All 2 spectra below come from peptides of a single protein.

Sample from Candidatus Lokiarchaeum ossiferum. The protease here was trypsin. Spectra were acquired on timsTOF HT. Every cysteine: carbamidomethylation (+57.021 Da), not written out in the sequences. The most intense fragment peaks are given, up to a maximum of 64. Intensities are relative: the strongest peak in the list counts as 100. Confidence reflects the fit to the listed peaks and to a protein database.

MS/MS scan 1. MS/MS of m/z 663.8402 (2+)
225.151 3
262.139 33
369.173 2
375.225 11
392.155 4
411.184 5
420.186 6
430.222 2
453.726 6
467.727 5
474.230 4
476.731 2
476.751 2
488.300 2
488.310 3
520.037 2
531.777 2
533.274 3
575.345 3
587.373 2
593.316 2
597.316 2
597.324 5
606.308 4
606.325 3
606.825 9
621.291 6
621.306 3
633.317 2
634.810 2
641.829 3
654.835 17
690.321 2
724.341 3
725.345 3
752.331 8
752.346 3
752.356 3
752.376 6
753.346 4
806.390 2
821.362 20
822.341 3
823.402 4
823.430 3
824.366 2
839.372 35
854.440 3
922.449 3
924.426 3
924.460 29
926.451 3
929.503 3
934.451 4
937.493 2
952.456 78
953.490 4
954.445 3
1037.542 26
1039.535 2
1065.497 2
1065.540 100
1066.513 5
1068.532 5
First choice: TRSEFMSLIKD [0.99]
Interpreted peaks:
| m/z | ion |
|---|---|
| 1065.540 | b9 |
| 952.456 | b8 |
| 839.372 | b7 |
| 262.139 | y2 |
| 924.460 | a8 |
| 1037.542 | a9 |
| 821.362 | b7-H2O |
| 654.835 | parent-H2O^2 |
| 375.225 | y3 |
| 420.186 | b7^2 |
| 411.184 | b7-H2O^2 |
| 597.324 | b10^2 |
| 467.727 | b8-H2O^2 |
| 934.451 | b8-H2O |
| 474.230 | b4 |
| 533.274 | b9^2 |
| 575.345 | y5 |
| 621.306 | b5 |
| 488.310 | y4 |
| 752.346 | b6 |
| 724.341 | a6 |
| 822.341 | b7-NH3 |
| 476.731 | b8^2 |

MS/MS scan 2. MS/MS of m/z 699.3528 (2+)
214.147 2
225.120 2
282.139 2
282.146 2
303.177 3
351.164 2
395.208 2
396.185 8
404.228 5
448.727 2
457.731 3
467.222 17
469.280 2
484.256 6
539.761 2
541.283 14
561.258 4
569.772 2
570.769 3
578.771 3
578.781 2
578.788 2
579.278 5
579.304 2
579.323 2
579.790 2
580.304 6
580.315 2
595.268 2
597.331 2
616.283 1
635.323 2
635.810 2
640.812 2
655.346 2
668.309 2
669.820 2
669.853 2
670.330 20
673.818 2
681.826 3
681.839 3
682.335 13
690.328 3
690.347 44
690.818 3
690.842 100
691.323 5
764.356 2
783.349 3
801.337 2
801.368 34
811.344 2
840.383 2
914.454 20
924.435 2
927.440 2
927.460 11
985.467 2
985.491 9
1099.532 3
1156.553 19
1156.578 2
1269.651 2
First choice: QIGNAIMEHTGAR [0.99]
Interpreted peaks:
| m/z | ion |
|---|---|
| 690.842 | parent-NH3^2 |
| 690.347 | parent-H2O^2 |
| 801.368 | y7 |
| 670.330 | y6 |
| 914.454 | y8 |
| 1156.553 | y11 |
| 467.222 | b5-NH3 |
| 541.283 | y5 |
| 985.491 | y9 |
| 396.185 | b4-NH3 |
| 580.304 | b6-NH3 |
| 484.256 | b5 |
| 404.228 | y4 |
| 1099.532 | y10 |
| 303.177 | y3 |
| 457.731 | y8^2 |
| 783.349 | y7-H2O |
| 597.331 | b6 |
| 1269.651 | y12 |
| 635.323 | y12^2 |
| 448.727 | y8-H2O^2 |
| 840.383 | b8-NH3 |
| 579.323 | b6-H2O |
| 569.772 | y11-H2O^2 |
| 578.781 | y11^2 |
| 225.120 | b2-NH3 |
| 282.146 | b3-NH3 |
| 395.208 | b4-H2O |
| 539.761 | b10-NH3^2 |

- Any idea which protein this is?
  GTP cyclohydrolase 1 (folE, A0ABY6HWY0).

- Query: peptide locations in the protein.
  QIGNAIMEHTGAR (118-130), TRSEFMSLIKD (170-180).

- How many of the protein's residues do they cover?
  24/180 residues (13%).